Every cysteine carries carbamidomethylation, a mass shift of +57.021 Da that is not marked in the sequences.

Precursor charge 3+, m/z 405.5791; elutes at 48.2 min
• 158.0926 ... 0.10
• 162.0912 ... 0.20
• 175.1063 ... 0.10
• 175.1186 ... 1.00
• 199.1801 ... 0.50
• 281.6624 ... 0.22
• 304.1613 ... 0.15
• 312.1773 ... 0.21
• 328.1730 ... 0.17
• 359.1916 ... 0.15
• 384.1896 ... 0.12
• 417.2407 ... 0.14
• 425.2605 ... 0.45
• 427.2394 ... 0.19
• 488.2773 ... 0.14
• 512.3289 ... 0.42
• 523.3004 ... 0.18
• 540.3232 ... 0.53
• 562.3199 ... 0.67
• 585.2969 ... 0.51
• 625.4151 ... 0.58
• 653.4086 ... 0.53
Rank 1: RNGVLLHIHR
Est. probability: 99%
Modifications: none
Chemical formula: C53H91N21O12
Theoretical neutral mass: 1213.7156 Da
Precursor mass error: -0.1 ppm
Intensity explained: 72%
Bond coverage: 7 of 9
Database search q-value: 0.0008
Peak assignments:
158.0926  y1-17
175.1186  y1
281.6624  y4(2+)
312.1773  y2
328.1730  b3
425.2605  y3
427.2394  b4
512.3289  a5
523.3004  b5-17
540.3232  b5
562.3199  y4
625.4151  a6
653.4086  b6

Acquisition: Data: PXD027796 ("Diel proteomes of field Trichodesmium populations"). Hand-picked colonies rinsed in filtered seawater, collected on 0.2 µm filters and flash frozen; SDS protein extraction, tube-gel trypsin digestion; 4 h C18 nanoLC gradient on a Q Exactive HF, MS1 m/z 380-1280, data-dependent acquisition. The sample: organism: Trichodesmium; material: colonies of mixed morphology; setting: open ocean surface, subtropical Atlantic; extract: SDS protein extract, tryptic digest. Proteolytic enzyme: trypsin. Source instrument: Q Exactive HF.